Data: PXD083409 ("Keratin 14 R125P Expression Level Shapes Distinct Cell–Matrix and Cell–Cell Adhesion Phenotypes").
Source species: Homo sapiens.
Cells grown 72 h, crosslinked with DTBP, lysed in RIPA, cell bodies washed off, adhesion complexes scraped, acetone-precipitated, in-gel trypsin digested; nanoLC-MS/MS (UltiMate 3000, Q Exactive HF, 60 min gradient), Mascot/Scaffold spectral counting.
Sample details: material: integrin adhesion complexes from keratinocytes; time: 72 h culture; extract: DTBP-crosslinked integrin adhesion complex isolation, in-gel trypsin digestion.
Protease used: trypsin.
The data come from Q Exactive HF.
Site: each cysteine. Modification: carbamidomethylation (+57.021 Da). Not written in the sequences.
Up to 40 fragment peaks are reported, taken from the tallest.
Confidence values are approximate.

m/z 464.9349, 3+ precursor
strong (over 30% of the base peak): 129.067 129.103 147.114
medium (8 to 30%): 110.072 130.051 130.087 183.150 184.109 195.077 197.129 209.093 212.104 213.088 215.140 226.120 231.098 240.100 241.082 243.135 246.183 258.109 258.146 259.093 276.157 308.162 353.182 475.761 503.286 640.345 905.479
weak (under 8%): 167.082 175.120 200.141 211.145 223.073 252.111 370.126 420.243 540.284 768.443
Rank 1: NKPILHTDLDVK
Confidence: 60%
Runners-up: none
Fragment ions: 110.072 is imm(H) | 129.103 is y_1-H2O | 130.087 is y_1-NH3 | 147.114 is y_1 | 226.120 is b_2-NH3 | 246.183 is y_2